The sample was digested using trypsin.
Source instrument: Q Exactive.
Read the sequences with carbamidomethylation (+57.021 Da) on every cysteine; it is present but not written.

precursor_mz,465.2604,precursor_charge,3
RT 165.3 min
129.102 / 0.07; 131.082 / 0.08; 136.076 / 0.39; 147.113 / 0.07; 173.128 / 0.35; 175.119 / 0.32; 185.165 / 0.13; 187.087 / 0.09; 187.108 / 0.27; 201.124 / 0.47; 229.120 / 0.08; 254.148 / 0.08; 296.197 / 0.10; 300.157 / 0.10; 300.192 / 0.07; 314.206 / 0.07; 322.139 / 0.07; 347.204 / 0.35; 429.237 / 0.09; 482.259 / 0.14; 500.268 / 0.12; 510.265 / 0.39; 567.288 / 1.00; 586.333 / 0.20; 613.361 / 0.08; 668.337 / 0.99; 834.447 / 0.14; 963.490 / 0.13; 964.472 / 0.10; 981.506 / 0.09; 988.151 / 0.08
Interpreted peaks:
- y1+ +R, 175.119
- y3+ +TA, 347.204
- y4+ +Y, 510.265
- y5+ +G, 567.288
- y6+ +T, 668.337
- y9+ +EAL, 981.506
- b2+ +IS, 201.124
- b3+ +L, 314.206
- b6+ +VEA, 613.361
- y8-H2O+, 834.447
- y9-H2O+, 963.490
- y9-NH3+, 964.472
- b3-H2O+, 296.197
- a2+, 173.128
- VE internal, 229.120
- VEA internal, 300.157
- SLV internal, 300.192
- TGY internal, 322.139
- SLVE internal, 429.237
- imm. Y, 136.076
Top hit: ISLVEALTGYTAR
Confidence: secure
Mass error: -1.4 ppm | Backbone bonds with an ion: 9 of 12 | Observed mass: 1392.759 Da | Order not fixed by the main ion series: I1-S2, E5-A6, T11-A12